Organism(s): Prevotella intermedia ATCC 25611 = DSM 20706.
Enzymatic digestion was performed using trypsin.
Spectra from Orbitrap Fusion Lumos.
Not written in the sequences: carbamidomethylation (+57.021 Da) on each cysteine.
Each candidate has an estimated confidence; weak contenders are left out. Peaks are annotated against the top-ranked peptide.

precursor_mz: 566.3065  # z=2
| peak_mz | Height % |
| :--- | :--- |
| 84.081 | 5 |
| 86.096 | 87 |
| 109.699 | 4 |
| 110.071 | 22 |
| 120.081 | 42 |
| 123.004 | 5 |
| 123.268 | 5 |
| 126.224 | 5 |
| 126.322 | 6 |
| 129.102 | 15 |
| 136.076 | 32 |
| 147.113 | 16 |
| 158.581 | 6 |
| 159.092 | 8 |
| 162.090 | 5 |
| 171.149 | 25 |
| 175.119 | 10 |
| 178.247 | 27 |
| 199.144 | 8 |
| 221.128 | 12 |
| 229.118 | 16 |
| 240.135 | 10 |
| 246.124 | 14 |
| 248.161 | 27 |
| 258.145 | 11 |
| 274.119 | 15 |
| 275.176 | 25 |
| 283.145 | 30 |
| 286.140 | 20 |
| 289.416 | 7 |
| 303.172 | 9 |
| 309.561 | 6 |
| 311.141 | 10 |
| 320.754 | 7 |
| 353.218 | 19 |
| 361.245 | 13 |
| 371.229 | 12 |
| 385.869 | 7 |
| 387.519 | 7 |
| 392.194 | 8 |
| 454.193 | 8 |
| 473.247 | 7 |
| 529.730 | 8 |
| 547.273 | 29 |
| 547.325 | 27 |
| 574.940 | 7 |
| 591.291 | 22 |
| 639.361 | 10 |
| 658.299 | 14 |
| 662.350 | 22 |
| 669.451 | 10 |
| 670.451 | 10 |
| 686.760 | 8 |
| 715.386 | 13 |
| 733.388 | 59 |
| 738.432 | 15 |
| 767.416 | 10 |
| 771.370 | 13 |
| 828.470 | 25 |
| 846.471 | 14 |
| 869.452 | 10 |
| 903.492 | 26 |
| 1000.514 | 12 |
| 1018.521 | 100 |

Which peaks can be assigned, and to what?
147.113: y1 +K | 248.161: y2 +T | 361.245: y3 +I | 547.325: y4 +W | 662.350: y5 +D | 733.388: y6 +A | 846.471: y7 +L | 903.492: y8 +G | 1018.521: y9 +N[+0.9840] | 229.118: b2 +LN[+0.9840] | 286.140: b3 +G | 771.370: b7 | 129.102: y1-H2O | 1000.514: y9-H2O | 258.145: a3 | 84.081: immonium K-NH3 | 86.096: immonium L/I | 159.092: immonium W

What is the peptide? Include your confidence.
LN[+0.9840]GLADWITK
Probability correct: 99%